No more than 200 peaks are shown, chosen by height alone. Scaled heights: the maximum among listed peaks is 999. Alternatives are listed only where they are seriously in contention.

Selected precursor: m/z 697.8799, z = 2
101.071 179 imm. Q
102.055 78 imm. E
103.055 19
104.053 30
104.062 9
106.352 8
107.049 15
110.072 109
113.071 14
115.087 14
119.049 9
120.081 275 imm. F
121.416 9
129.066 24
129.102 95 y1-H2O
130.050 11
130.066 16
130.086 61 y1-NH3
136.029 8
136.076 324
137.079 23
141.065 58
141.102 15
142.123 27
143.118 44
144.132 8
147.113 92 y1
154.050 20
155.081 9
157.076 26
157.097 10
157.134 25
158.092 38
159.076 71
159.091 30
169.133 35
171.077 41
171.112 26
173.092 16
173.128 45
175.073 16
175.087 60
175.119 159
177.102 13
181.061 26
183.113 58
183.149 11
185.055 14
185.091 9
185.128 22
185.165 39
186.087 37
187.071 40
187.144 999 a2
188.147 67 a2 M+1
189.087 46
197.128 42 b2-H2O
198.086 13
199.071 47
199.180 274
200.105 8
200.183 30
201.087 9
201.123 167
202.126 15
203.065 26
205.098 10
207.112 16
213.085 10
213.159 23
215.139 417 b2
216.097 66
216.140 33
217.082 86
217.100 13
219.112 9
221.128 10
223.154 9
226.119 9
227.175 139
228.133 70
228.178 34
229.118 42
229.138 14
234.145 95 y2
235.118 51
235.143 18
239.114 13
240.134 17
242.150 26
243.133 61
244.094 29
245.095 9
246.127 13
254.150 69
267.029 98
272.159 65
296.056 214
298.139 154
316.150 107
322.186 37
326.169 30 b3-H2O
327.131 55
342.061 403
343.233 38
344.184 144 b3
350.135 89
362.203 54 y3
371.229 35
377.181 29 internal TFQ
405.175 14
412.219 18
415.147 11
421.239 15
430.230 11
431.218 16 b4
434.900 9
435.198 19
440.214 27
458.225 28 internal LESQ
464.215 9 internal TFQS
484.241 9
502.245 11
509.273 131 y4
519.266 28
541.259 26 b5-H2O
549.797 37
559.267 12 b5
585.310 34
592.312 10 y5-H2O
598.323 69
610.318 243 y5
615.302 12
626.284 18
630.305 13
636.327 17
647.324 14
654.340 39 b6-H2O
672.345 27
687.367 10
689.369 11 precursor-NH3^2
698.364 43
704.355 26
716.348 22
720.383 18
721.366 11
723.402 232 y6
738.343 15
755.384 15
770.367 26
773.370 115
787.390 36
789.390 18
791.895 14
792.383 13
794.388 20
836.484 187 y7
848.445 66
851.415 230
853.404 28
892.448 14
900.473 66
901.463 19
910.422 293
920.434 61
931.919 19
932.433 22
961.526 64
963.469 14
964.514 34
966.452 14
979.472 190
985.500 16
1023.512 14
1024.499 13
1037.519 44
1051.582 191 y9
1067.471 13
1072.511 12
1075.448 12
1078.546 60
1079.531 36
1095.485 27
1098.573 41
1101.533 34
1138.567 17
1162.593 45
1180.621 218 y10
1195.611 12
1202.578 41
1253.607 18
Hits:
#1 TLESQLLTFQSK | 99%
PTMs: none
Elemental formula: C62H103N15O21
Mass error: -0.0 ppm
Explained intensity: 37%
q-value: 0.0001
Organism: Danio rerio
Stretches of unproven order: T1-L2

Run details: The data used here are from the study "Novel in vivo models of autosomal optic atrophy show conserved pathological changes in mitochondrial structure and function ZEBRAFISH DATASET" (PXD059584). Species sampled: Danio rerio. The sample was digested using trypsin. The measurements were made on Q Exactive. The software merged each recognised isotope cluster into one peak at charge 1.